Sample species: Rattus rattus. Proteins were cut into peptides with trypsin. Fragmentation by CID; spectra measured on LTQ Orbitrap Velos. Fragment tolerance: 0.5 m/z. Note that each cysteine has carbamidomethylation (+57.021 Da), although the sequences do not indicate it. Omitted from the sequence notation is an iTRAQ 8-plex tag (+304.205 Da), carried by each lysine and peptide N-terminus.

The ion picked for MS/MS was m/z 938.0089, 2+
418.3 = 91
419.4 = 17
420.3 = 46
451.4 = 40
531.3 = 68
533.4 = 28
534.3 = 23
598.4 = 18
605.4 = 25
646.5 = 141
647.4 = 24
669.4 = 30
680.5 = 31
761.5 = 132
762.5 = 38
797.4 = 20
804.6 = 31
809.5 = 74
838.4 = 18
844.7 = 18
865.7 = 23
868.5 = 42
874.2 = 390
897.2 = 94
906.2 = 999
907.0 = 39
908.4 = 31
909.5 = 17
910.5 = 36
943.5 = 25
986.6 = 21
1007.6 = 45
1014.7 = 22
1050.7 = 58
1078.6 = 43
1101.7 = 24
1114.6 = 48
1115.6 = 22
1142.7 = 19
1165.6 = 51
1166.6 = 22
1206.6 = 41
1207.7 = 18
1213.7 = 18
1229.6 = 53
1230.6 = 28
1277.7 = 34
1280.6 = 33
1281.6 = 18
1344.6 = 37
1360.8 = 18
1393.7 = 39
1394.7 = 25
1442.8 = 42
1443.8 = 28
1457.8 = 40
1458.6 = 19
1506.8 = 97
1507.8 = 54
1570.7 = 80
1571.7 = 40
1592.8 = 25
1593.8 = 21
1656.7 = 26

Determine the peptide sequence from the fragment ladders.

The neutral mass of the precursor (m/z 938.0089, 2+) is 1874.003 Da.

Series: y; read from: C-terminus; start: water plus a proton (19.018):
y1 451.4: +432.4 = K(+304.21)
y2 598.4: +147.0 = a mass that would fit F, or M(+15.99)
y3 669.4: +71.0 = A
y4 797.4: +128.0 = Q
y5 868.5: +71.1 = A
y7 1114.6: +246.1 = perhaps D + M, or F + V, or M(+15.99) + V (order unknown)
y8 1229.6: +115.0 = D
y9 1344.6: +115.0 = D
y10 1457.8: +113.2 = L/I
MH+ exceeds the last y ion by 417.2, corresponding to L/I with the terminal +304.21

b series, N-terminal residue first, counted from a proton (1.007):
b1 418.3: +417.3 = L/I with the terminal +304.21
b2 531.3: +113.0 = L/I
b3 646.5: +115.2 = D
b4 761.5: +115.0 = D
b5 908.4: +146.9 = a mass that would fit F, or M(+15.99)
b6 1007.6: +99.2 = V
b7 1078.6: +71.0 = A
b8 1206.6: +128.0 = Q
b9 1277.7: +71.1 = A
From the end of the b ladder to the whole peptide (MH+, less water): 579.3 = perhaps F + K(+304.21), or K(+304.21) + M(+15.99) (order unknown)

Putting the steps together: LLDD<gap 146.9>VAQA<gap 147.0>K. This is not a full sequence. L stands for leucine or isoleucine, which have the same mass.

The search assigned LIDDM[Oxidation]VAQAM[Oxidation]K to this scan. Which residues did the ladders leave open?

Gap 146.9 -> M[Oxidation] (147.035)
Gap 147.0 -> M[Oxidation] (147.035)
Peptide mass: 1874.010 Da (calculated).

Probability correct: 0.99
Ion assignments: 451.4 (y1), 598.4 (y2), 669.4 (y3), 797.4 (y4), 868.5 (y5), 1114.6 (y7), 1229.6 (y8), 1344.6 (y9), 1457.8 (y10), 418.3 (b1), 531.3 (b2), 646.5 (b3), 761.5 (b4), 908.4 (b5), 1007.6 (b6), 1078.6 (b7), 1206.6 (b8), 1277.7 (b9), 1050.7 (a7), 419.4 (b1 iso1), 647.4 (b3 iso1), 762.5 (b4 iso1), 909.5 (b5 iso1), 1115.6 (y7 iso1), 1207.7 (b8 iso1), 1230.6 (y8 iso1), 1458.6 (y10 iso1)